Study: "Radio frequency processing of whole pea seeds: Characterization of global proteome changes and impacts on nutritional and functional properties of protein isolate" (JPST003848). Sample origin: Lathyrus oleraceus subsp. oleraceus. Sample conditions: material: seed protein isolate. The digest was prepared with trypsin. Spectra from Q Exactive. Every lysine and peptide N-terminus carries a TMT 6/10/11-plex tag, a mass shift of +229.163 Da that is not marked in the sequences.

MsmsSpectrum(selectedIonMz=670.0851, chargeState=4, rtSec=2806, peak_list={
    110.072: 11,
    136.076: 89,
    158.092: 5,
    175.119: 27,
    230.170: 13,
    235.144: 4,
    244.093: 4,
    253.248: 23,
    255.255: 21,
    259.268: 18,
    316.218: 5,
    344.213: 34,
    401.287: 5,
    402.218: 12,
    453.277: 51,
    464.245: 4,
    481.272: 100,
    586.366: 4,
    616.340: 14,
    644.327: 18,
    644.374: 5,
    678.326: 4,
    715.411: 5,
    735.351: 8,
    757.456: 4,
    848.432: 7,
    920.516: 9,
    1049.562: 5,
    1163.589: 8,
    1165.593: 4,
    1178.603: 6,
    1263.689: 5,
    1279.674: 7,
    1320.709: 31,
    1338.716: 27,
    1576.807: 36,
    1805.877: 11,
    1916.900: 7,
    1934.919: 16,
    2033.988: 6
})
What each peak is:
b2	481.272
imm(Y)	136.076
a2	453.277
y13	1576.807
b1	344.213
y1	175.119
y17	1934.919
a3	616.340
whole tag	230.170
y16	1805.877
imm(H)	110.072
y7	920.516
y17-H2O	1916.900
y9	1178.603
y5	644.374
y8	1049.562
y3	401.287
y1-NH3	158.092
a1	316.218
NE internal	244.093
b2-NH3	464.245
y6	757.456
Possible identities:
1. NHYVEGGDAGNREEYINELIR: 0.99
Molecular formula: C112[13C]4H178N33[15N]O39
Monoisotopic mass: 2676.3095 Da
Matched intensity: 69%
Bond coverage: 12 of 20
From protein: 60S ribosomal protein L7-4 (KIW84_013959, A0A9D5GYW1)
Residues: 221-241
Species: Pisum sativum
Neutral mass: 2676.311 Da